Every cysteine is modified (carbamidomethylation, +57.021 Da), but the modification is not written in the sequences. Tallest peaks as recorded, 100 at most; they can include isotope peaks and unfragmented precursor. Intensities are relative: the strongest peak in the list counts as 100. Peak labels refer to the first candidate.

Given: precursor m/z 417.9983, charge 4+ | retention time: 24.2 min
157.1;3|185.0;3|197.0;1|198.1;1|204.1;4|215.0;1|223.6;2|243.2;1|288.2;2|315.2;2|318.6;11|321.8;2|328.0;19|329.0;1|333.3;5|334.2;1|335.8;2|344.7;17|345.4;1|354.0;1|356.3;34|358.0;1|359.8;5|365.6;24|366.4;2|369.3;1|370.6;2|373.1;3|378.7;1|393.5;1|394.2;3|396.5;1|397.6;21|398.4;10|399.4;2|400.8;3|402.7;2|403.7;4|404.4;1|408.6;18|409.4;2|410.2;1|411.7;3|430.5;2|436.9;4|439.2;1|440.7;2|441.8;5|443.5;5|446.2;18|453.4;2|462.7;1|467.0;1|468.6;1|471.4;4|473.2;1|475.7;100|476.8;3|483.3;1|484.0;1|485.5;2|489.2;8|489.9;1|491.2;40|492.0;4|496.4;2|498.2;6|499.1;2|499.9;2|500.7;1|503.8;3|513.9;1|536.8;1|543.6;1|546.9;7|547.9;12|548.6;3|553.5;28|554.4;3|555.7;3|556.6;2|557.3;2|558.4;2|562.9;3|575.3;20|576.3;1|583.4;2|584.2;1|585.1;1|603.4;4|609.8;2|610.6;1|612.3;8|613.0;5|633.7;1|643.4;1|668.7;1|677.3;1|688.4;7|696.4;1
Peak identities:
- b9++, 491.2
- b10+++, 365.6
- y5, 575.3
- b9+++, 328.0
- y4, 446.2
- b11+++, 408.6
- y6++, 344.7
- b10++, 547.9
- b11++, 612.3
- y6, 688.4
- y3, 333.3
- y2, 204.1
- y7++, 394.2
- y5 13C, 576.3
Potential peptides:
* RATKKEPAVLELEGK: very high, 99%
Modifications: none; Formula: C73H129N21O23; Mass error: +4.2 ppm; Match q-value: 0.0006; Protein match: Adenylyl cyclase-associated protein 1 (CAP1, Q01518); Taxon: Homo sapiens; Measured neutral mass: 1667.964 Da; Residues the ladder does not order: R1-A8, G14-K15

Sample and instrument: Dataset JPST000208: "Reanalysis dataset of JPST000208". Sample: Homo sapiens. The protease here was trypsin. Measurements were performed with LTQ Orbitrap Velos as the instrument. MS2 resolution: low (0.5 m/z tolerance).